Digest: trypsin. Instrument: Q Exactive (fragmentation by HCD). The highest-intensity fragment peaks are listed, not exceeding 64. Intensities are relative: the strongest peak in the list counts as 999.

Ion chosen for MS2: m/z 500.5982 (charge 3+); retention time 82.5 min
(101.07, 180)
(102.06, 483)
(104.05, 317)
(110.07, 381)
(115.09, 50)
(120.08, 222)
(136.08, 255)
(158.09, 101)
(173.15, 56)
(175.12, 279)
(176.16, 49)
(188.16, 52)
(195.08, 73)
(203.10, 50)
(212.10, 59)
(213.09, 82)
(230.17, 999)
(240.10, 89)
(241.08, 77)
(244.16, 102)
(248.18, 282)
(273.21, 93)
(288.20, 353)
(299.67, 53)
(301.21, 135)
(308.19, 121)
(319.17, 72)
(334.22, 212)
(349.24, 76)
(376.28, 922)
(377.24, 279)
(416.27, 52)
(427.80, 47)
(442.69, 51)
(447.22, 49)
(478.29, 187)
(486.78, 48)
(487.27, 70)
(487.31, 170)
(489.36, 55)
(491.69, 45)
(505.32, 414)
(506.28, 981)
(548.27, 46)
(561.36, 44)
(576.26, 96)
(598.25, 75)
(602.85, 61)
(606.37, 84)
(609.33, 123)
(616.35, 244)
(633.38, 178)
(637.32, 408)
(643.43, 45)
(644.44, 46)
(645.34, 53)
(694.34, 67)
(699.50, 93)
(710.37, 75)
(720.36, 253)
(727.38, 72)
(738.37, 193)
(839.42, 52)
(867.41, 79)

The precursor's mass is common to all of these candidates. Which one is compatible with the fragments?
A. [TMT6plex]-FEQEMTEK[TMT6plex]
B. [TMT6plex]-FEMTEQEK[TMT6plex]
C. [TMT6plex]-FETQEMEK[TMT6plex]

The answer is B, [TMT6plex]-FEMTEQEK[TMT6plex]. Matched b and y fragment ions: 5 for A, 8 for B and 4 for C.

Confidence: very high
What each peak is: 101.07 [Imm-Q]; 102.06 [Imm-E]; 104.05 [Imm-M]; 120.08 [Imm-F]; 230.17 [whole tag]; 244.16 [y2-H2O²⁺]; 308.19 [y3-H2O²⁺]; 349.24 [a1]; 376.28 [y1]; 377.24 [b1]; 478.29 [a2]; 487.31 [y2-H2O]; 505.32 [y2]; 506.28 [b2]; 609.33 [a3]; 616.35 [y3-NH3]; 633.38 [y3]; 637.32 [b3]; 710.37 [a4]; 720.36 [b4-H2O]; 738.37 [b4]; 839.42 [a5]; 867.41 [b5]